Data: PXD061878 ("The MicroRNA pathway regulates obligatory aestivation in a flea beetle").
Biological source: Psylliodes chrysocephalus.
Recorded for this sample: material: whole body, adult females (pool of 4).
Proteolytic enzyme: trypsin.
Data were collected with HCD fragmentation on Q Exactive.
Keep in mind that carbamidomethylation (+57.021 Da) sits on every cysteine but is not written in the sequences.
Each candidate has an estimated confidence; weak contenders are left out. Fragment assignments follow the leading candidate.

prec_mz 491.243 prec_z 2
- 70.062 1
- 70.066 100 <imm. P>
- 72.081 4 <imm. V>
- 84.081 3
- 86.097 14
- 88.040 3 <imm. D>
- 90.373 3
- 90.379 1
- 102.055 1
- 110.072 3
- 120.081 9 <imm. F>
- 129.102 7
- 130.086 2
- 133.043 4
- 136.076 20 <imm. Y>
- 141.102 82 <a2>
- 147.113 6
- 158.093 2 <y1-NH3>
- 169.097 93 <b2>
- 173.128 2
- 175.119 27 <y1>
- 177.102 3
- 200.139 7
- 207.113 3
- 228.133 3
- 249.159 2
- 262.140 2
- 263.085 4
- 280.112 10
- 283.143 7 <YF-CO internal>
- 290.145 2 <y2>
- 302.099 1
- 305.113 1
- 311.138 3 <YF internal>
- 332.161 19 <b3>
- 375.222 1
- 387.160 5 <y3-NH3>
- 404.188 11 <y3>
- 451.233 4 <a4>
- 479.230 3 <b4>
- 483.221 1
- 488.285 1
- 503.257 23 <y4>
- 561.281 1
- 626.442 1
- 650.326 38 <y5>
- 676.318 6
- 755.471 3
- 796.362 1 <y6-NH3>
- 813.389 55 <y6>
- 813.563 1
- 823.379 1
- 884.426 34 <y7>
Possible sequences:
1) PAYFVNDR	99%
Chemical formula: C45H64N12O13; Calculated monoisotopic mass: 980.4716 Da; Intensity explained: 84%; Backbone bonds with an ion: 7 of 7; Stretches of unproven order: none